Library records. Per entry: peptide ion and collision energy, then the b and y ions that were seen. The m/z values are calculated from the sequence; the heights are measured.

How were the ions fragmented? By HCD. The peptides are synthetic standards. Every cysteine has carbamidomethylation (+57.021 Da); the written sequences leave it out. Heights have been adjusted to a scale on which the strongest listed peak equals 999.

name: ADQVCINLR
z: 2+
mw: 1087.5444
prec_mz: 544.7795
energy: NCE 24
mz: [175.119, 187.071, 288.203, 315.130, 338.184, 387.718, 402.246, 414.198, 451.747, 509.261, 515.330, 574.229, 675.361, 687.313, 774.429, 902.488, 914.440]
RelativeIntensity: [70, 150, 50, 539, 50, 10, 250, 180, 240, 60, 230, 50, 999, 30, 440, 70, 10]
ion: ["y1", "b2", "y2", "b3", "y5^2+", "y6^2+", "y3", "b4", "y7^2+", "y8^2+", "y4", "b5", "y5", "b6", "y6", "y7", "b8"]

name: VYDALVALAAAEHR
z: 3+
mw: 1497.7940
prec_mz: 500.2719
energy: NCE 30
mz: [175.119, 256.632, 263.139, 292.151, 312.178, 327.670, 378.166, 384.212, 419.730, 441.220, 449.203, 469.264, 512.258, 525.806, 561.325, 562.287, 583.295, 618.838, 654.332, 661.356, 700.370, 732.393, 767.416, 838.453, 845.477, 937.521, 1050.605, 1121.643]
RelativeIntensity: [140, 30, 240, 70, 280, 110, 170, 100, 180, 170, 100, 220, 380, 130, 110, 120, 699, 270, 999, 50, 150, 70, 549, 939, 10, 320, 30, 10]
ion: ["y1", "y4^2+", "b2", "y5^2+", "y2", "y6^2+", "b3", "y7^2+", "y8^2+", "y3", "b4", "y9^2+", "y4", "y10^2+", "y11^2+", "b5", "y5", "y12^2+", "y6", "b6", "y13^2+", "b7", "y7", "y8", "b8", "y9", "y10", "y11"]

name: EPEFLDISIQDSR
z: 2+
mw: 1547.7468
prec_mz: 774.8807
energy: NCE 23
mz: [175.119, 262.151, 356.145, 377.178, 503.214, 505.237, 597.312, 616.298, 618.321, 661.833, 705.353, 710.359, 731.325, 818.437, 844.409, 933.464, 1046.548, 1193.616, 1287.610, 1322.659]
RelativeIntensity: [20, 130, 40, 90, 30, 290, 70, 70, 160, 40, 999, 70, 40, 300, 70, 909, 400, 140, 30, 50]
ion: ["y1", "y2", "b3", "y3", "b4", "y4", "y10^2+", "b5", "y5", "y11^2+", "y6", "y12^2+", "b6", "y7", "b7", "y8", "y9", "y10", "b11", "y11"]

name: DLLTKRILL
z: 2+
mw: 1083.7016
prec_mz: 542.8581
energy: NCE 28
mz: [132.102, 229.118, 245.186, 342.202, 372.261, 420.769, 428.803, 443.250, 477.311, 485.345, 514.371, 642.466, 727.446, 743.514, 840.530, 856.598]
RelativeIntensity: [38, 615, 77, 154, 154, 77, 692, 77, 230, 384, 154, 307, 77, 999, 77, 538]
ion: ["y1", "b2", "y2", "b3", "y6^2+", "b7^2+", "y7^2+", "b4", "b8^2+", "y8^2+", "y4", "y5", "b6", "y6", "b7", "y7"]

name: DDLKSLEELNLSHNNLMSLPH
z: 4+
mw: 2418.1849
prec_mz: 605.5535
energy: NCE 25
mz: [156.077, 231.061, 253.130, 453.246, 465.724, 574.948, 575.277, 584.286, 631.819, 672.356, 688.841, 730.384, 745.383, 801.399, 809.904, 861.918, 918.460, 930.441]
RelativeIntensity: [333, 111, 777, 777, 222, 222, 666, 888, 333, 111, 999, 111, 222, 222, 111, 999, 333, 555]
ion: ["y1", "b2", "y2", "y4", "b8^2+", "b15^3+", "y10^2+", "y5", "y11^2+", "b6", "y12^2+", "y19^3+", "y13^2+", "b7", "y14^2+", "b15^2+", "b16^2+", "b8"]

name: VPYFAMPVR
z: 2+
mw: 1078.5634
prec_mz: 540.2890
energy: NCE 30
mz: [175.119, 197.128, 360.192, 371.240, 442.228, 490.755, 502.281, 507.260, 573.318, 578.297, 720.386, 883.449, 980.502]
RelativeIntensity: [70, 240, 70, 150, 30, 999, 190, 30, 529, 20, 969, 789, 220]
ion: ["y1", "b2", "b3", "y3", "y7^2+", "y8^2+", "y4", "b4", "y5", "b5", "y6", "y7", "y8"]

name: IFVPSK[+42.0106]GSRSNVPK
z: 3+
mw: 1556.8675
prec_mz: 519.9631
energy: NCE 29
mz: [147.113, 244.166, 261.160, 360.228, 507.788, 551.304, 599.831, 649.365, 722.899, 844.464, 1101.605, 1198.654]
RelativeIntensity: [10, 190, 320, 20, 10, 50, 999, 420, 120, 20, 20, 20]
ion: ["y1", "y2", "b2", "b3", "y9^2+", "y10^2+", "y11^2+", "y12^2+", "y13^2+", "y8", "b10", "y11"]

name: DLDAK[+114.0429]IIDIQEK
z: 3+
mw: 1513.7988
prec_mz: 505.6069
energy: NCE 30
mz: [147.113, 229.118, 276.155, 329.164, 344.145, 373.208, 404.214, 415.182, 517.298, 550.819, 586.338, 632.325, 643.851, 657.320, 745.409, 770.404, 858.493, 998.515]
RelativeIntensity: [100, 260, 130, 20, 130, 60, 140, 80, 270, 150, 40, 999, 80, 180, 659, 260, 410, 30]
ion: ["y1", "b2", "y2", "b5^2+", "b3", "y6^2+", "y3", "b4", "y4", "y8^2+", "y9^2+", "y5", "y10^2+", "b5", "y6", "b6", "y7", "b8"]

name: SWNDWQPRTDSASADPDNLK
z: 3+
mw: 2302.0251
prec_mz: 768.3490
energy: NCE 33
mz: [147.113, 260.197, 274.119, 374.240, 388.162, 503.188, 586.320, 689.268, 695.334, 701.346, 743.860, 772.384, 807.890, 859.416, 900.929, 930.453, 958.443, 1015.464, 1017.485, 1444.624]
RelativeIntensity: [120, 90, 490, 140, 20, 90, 999, 20, 10, 70, 420, 40, 90, 90, 200, 20, 130, 350, 60, 200]
ion: ["y1", "y2", "b2", "y3", "b3", "b4", "y5", "b5", "y13^2+", "y6", "y14^2+", "y7", "y15^2+", "y8", "y16^2+", "y9", "y17^2+", "y18^2+", "y10", "b12"]